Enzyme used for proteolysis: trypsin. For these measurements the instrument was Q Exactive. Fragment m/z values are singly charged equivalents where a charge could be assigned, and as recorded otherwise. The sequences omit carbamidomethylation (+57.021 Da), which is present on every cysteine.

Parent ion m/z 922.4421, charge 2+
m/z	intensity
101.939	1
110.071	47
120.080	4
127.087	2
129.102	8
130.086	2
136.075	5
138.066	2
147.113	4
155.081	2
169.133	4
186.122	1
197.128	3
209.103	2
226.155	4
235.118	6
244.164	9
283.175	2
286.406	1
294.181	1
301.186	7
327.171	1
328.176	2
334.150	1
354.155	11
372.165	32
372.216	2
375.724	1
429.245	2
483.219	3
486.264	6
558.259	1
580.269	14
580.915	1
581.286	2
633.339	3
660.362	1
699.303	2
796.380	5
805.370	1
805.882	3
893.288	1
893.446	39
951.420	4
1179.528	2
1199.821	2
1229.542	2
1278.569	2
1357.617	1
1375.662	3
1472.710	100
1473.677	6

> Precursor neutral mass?
1842.870 Da; that is (m/z − 1.00728) times 2.

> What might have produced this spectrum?
YAHPPVNGDPYFGGAGPK
Est. probability: 99%
Not ruled out: -

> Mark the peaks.
imm H = 110.071 | imm F = 120.080 | int GP-CO = 127.087 | y1-H2O+ = 129.102 | y1-NH3+ = 130.086 | imm Y = 136.075 | y1+ = 147.113 | int GP = 155.081 | int PV-CO = 169.133 | int PV = 197.128 | int AH = 209.103 | y2-H2O+ = 226.155 | int HP = 235.118 | y2+ = 244.164 | y3-H2O+ = 283.175 | int PPV = 294.181 | y3+ = 301.186 | b3-H2O+ = 354.155 | b3+ = 372.165 | y5+ = 429.245 | int PVNGD = 483.219 | y6+ = 486.264 | int PPVNGD = 580.269 | y7+ = 633.339 | y16-H2O++ = 796.380 | y9+ = 893.446 | b9+ = 951.420 | y12+ = 1179.528 | y14+ = 1375.662 | y15+ = 1472.710

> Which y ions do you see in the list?
y1, y2, y3, y5, y6, y7, y9, y12, y14 and y15.

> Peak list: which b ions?
b3 and b9.

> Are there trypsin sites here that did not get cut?
The peptide contains none.

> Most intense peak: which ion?
m/z 1472.710: y15+, the last 15 residues (PPVNGDPYFGGAGPK), charge 1+.